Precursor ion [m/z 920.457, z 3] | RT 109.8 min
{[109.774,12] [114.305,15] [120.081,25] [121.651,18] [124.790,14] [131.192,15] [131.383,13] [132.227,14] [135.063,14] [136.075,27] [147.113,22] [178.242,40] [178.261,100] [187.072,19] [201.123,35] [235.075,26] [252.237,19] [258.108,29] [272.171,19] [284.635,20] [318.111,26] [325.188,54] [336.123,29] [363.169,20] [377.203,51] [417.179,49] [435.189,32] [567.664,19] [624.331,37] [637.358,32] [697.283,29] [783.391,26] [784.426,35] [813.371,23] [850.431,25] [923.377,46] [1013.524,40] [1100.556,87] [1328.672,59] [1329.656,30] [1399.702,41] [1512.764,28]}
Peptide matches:
- SM[Oxidation]TVFDPEPVQLADLSTQFFLTEK - 99%
Mods: oxidation on M2; Molecular formula: C125H191N27O41S; Matched intensity: 59%; Cleavages seen: 13 of 23; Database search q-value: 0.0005; Neutral mass: 2758.349 Da
Peak annotations: 1100.56 is y9; 1328.67 is y11; 325.19 is internal PVQ; 377.20 is y3; 417.18 is b4-H2O; 923.38 is b8; 1399.70 is y12; 1013.52 is y8; 624.33 is internal PVQLAD; 784.43 is y6; 201.12 is internal TV; 435.19 is b4; 637.36 is y5; 697.28 is b6; 336.12 is b3; 235.08 is b2; 318.11 is b3-H2O; 120.08 is F immonium; 147.11 is y1; 187.07 is internal AD

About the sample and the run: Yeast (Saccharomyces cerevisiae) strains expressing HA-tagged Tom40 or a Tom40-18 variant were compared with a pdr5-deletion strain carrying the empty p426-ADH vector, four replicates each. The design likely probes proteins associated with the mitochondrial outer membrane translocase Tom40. The sample: organism: Saccharomyces cerevisiae. Digested with trypsin. Fragmentation used: HCD.